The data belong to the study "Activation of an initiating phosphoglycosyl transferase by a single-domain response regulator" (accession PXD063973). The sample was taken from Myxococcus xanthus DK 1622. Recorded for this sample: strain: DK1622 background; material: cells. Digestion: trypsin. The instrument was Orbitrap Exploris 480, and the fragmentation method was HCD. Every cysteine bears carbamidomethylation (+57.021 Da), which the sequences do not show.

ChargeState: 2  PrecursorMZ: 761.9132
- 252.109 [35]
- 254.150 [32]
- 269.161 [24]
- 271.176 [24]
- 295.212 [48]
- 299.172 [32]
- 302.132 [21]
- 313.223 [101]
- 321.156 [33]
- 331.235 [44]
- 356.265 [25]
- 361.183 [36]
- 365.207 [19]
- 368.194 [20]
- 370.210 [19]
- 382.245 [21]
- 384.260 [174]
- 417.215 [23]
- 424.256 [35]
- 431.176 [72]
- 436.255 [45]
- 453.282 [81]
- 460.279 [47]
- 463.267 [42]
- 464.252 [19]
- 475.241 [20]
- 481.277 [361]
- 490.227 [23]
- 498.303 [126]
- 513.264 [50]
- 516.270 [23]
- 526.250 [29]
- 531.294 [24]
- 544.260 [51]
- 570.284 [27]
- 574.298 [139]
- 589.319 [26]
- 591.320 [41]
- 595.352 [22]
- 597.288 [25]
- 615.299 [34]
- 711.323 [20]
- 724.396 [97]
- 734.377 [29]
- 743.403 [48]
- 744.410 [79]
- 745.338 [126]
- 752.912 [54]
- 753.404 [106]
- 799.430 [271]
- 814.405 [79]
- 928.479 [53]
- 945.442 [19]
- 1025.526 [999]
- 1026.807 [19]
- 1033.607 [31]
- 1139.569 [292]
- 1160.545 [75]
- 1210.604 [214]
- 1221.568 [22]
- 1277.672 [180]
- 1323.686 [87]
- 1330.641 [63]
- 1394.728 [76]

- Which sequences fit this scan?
  KALANPEPVIEDAR - very strong

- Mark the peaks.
  295.21 [b3-H2O]; 299.17 [internal-LAN]; 313.22 [b3]; 356.27 [a4]; 361.18 [y3]; 370.21 [internal-ALAN]; 384.26 [b4]; 481.28 [b5-NH3]; 490.23 [y4]; 498.30 [b5]; 513.26 [y9²⁺]; 570.28 [y10²⁺]; 595.35 [b6]; 597.29 [y11-NH3²⁺]; 724.40 [b7]; 752.91 [p-H2O²⁺]; 753.40 [p-NH3²⁺]; 799.43 [y7]; 928.48 [y8]; 1025.53 [y9]; 1033.61 [b10]; 1139.57 [y10]; 1210.60 [y11]; 1277.67 [b12]; 1323.69 [y12]; 1394.73 [y13]
Probably co-isolated: GHGISQMPVVGDDGR (2+), giving 252.11 [b3]; 711.32 [b7]; 814.41 [y8]; 945.44 [y9]; 1330.64 [y13]